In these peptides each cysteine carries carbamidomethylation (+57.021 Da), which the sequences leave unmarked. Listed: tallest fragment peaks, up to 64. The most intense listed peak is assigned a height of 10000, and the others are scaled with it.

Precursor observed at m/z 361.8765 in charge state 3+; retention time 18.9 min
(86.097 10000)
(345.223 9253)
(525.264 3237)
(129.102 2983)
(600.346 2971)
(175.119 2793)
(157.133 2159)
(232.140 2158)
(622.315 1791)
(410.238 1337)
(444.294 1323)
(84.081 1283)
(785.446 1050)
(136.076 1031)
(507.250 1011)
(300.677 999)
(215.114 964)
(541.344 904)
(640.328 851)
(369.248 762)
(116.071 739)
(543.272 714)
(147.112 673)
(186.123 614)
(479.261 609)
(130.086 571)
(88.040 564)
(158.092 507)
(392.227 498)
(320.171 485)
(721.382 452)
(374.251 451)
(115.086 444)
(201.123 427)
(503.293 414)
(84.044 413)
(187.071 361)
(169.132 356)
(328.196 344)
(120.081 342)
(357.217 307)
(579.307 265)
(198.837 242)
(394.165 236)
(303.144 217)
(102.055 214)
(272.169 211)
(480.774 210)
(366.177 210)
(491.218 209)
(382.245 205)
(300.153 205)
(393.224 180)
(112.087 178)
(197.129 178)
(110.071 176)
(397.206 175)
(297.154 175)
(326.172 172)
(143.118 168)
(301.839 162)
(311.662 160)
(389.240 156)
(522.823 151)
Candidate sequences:
#1 EGKIDPVIGR [0.99]
Modified residues: none
Elemental formula: C47H82N14O15
Calculated monoisotopic mass: 1082.6084 Da
Mass error: -0.7 ppm
Share of listed intensity explained: 65%
Bond coverage: 6 of 9
Observed mass: 1082.608 Da
Fragment assignments:
84.044 → Imm-E-18
84.081 → Imm-K-17
86.097 → Imm-L/I
88.040 → Imm-D
102.055 → a1
112.087 → Imm-R-17
158.092 → y1-17
169.132 → PV-28 internal
175.119 → y1
186.123 → GK internal
187.071 → b2
197.129 → PV internal
215.114 → y2-17
232.140 → y2
297.154 → b3-18
311.662 → b6-18^2
326.172 → IDP internal
328.196 → y3-17
345.223 → y3
410.238 → b4-18
444.294 → y4
525.264 → b5-18
541.344 → y5
543.272 → b5
622.315 → b6-18
640.328 → b6
721.382 → b7-18

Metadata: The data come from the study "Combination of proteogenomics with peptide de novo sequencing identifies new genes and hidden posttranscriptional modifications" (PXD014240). The origin of the sample is Sordaria macrospora. Sample conditions: strain: R19027 (wild type); genotype: wild type; genome: PRJNA391581; material: mycelium; time: 7 days; medium: BMM liquid medium; method: trypsin digestion, pH 8. The proteins had been digested by trypsin.